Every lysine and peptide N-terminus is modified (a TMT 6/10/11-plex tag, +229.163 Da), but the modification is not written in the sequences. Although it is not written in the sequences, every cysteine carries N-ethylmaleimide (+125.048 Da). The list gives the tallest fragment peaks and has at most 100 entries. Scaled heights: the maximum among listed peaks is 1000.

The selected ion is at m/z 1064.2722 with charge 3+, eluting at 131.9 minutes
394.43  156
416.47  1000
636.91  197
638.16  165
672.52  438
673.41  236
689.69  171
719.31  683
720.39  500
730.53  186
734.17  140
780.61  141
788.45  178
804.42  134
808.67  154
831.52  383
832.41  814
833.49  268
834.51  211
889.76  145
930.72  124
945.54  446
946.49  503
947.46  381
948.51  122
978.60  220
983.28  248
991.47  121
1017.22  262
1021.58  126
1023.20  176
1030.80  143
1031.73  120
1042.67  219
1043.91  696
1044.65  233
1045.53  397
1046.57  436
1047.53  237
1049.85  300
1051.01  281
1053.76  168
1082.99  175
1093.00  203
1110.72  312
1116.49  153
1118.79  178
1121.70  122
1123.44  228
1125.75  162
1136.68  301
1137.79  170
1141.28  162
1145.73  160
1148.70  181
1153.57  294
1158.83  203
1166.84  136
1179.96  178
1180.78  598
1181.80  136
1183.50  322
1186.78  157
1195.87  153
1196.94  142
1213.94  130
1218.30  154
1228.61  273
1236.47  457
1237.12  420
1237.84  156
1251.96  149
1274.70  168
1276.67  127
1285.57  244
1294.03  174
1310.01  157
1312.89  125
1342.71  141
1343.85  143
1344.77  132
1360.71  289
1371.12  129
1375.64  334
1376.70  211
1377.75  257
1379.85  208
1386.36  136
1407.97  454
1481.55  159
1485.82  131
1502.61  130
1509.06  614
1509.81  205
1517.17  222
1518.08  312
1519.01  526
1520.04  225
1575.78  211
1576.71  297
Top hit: FGGIDILVNN(deam)ASAISLTNTLDTPTKR, uncertain, 40% or FGGIDILVNNASAISLTNTLDTPTKR via the M+1 peak, outside chance, 20%
Measured neutral mass: 3189.795 Da
Explained peaks, taking the likeliest candidate: b5 719.31, y4 730.53, y12²⁺ 788.45, a6 804.42, b14²⁺ 808.67, y5 831.52, b6 832.41, b6 M+1 833.49, b7 945.54, y6 946.49, y6 M+1 947.46, y17²⁺ 1017.22, b8 1044.65, y19²⁺ or b20²⁺ 1123.44, b21²⁺ 1180.78, y21²⁺ 1236.47, y9 1274.70, y10 1375.64, y10 M+1 1376.70, y25²⁺ 1407.97, b25²⁺ 1509.06, y12 1575.78

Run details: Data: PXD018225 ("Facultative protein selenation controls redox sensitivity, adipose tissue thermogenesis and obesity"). Taxon: Mus musculus. The proteins had been digested by trypsin. Peptides were fragmented with CID and the spectra were recorded on LTQ Orbitrap Velos. Fragment tolerance: 0.5 m/z.